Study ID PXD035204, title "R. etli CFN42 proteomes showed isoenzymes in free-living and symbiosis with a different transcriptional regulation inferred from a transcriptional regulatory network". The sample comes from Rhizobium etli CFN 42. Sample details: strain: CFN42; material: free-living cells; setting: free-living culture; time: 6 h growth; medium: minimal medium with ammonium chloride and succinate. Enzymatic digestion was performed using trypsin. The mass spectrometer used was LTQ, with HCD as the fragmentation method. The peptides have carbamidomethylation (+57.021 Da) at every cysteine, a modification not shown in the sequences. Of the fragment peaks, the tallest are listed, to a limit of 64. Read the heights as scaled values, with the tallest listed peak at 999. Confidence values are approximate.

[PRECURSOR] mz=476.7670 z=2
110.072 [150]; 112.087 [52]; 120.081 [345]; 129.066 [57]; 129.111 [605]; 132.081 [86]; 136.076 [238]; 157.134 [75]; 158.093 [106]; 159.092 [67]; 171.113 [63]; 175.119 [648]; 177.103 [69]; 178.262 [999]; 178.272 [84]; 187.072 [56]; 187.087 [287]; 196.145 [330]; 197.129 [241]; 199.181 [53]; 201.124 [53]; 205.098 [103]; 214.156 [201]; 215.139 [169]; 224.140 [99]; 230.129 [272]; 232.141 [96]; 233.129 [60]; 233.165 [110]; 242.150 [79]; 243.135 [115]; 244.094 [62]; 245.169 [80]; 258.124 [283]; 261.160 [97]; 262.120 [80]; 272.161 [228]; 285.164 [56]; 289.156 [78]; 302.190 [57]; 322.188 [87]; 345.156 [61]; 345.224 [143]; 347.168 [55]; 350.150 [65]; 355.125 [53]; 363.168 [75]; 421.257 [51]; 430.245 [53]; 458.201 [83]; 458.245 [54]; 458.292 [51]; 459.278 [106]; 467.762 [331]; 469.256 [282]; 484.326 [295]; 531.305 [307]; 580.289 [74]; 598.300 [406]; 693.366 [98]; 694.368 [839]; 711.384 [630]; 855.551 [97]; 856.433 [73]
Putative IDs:
- QILEFFR | 0.99
Modifications: none
Elemental formula: C46H69N11O11
Calculated mass: 951.5178 Da
Protein: Trigger factor (tig, Q2K952)
Residues: 396-402
Peak labels: 112.087: imm R-NH3, 120.081: imm F, 158.093: y1-NH3, 175.119: y1, 214.156: a2, 224.140: b2-H2O, 242.150: b2, 322.188: y2, 467.762: parent-H2O(2+), 469.256: y3, 580.289: y4-H2O, 598.300: y4, 711.384: y5